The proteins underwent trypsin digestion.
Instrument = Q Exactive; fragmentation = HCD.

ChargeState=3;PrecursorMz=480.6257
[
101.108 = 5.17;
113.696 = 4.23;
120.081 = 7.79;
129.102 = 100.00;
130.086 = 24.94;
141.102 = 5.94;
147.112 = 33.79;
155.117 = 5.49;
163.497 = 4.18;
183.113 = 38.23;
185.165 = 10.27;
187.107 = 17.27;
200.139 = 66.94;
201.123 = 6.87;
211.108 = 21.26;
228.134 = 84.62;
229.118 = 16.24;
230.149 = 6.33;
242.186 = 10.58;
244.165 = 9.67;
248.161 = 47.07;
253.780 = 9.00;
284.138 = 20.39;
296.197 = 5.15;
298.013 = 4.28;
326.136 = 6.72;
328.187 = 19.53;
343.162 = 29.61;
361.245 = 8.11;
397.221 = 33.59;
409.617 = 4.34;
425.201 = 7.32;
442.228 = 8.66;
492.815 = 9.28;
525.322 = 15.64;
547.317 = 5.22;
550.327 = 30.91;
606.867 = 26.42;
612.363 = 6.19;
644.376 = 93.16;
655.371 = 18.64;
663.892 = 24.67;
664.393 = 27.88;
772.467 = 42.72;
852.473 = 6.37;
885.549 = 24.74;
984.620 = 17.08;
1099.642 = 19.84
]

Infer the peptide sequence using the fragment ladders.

Precursor neutral mass is 1438.855 Da (m/z 480.6257, charge state 3+).

The y ladder begins at 19.018 (water plus a proton) and is read from the C-terminus:
y1 147.112: +128.094 = K
y2 248.161: +101.049 = T
y3 361.245: +113.084 = L/I
y4 547.317: +186.072 = W
y5 644.376: +97.059 = P
y6 772.467: +128.091 = K
y7 885.549: +113.082 = L/I
y8 984.620: +99.071 = V
y9 1099.642: +115.022 = D
Gap between the last y ion and the whole peptide (MH+): 340.22 = a gap that this step does not resolve

That gives (340.22 Da)DVLKPWLTK; these steps do not settle the rest. L stands for leucine or isoleucine, which have the same mass.

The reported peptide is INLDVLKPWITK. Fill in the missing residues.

340.22 = INL (calculated 340.211)
Its calculated mass is 1438.855 Da, and the precursor gives 1438.855.

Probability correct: 0.99
Peak identities: immonium K (101.108), y1-H2O (129.102), y1-NH3 (130.086), y1 (147.112), a2 (200.139), int LD-CO (201.123), b2-NH3 (211.108), b2 (228.134), int LD (229.118), y2-H2O (230.149), int LK (242.186), y2 (248.161), int PW (284.138), int LDV (328.187), int NLD (343.162), y3 (361.245), int PWI (397.221), int NLDV (442.228), y8++ (492.815), y4 (547.317), y9++ (550.327), y10++ (606.867), y5 (644.376), y11-NH3++ (655.371), y11++ (663.892), y11++ isotope (664.393), y6 (772.467), y7 (885.549), y8 (984.620), y9 (1099.642)